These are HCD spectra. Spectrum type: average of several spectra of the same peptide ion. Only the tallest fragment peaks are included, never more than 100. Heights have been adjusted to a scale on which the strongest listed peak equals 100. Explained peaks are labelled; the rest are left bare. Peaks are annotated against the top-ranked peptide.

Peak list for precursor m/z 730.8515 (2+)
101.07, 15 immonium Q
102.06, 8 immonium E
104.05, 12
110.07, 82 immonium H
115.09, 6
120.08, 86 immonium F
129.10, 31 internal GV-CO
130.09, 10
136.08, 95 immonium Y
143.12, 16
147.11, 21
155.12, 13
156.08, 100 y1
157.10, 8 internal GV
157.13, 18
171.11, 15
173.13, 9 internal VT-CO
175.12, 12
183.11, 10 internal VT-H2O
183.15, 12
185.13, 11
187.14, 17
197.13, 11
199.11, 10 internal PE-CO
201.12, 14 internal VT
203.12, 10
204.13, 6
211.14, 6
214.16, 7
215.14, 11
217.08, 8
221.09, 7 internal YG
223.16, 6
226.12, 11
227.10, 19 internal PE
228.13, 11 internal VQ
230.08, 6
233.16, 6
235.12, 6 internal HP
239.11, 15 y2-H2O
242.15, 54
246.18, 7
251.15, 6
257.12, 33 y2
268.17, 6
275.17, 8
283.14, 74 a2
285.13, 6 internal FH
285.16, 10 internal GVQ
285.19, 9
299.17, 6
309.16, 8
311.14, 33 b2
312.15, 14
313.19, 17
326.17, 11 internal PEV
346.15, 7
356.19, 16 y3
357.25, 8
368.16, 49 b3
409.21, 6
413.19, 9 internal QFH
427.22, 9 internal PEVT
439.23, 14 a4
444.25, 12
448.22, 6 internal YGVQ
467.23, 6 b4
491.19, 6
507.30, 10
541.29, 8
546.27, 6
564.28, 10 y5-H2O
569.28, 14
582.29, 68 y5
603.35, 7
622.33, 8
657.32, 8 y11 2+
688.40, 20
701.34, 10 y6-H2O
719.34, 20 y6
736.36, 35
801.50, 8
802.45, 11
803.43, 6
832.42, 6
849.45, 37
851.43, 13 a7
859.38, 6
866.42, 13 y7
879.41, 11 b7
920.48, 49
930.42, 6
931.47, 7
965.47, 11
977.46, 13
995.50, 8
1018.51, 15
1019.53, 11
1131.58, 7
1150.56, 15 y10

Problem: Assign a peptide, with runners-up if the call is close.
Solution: FYGVQFHPEVTH
Estimated probability: 0.99

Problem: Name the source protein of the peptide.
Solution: GMP synthase [glutamine-hydrolyzing] (guaA, P04079), residues 175 to 186.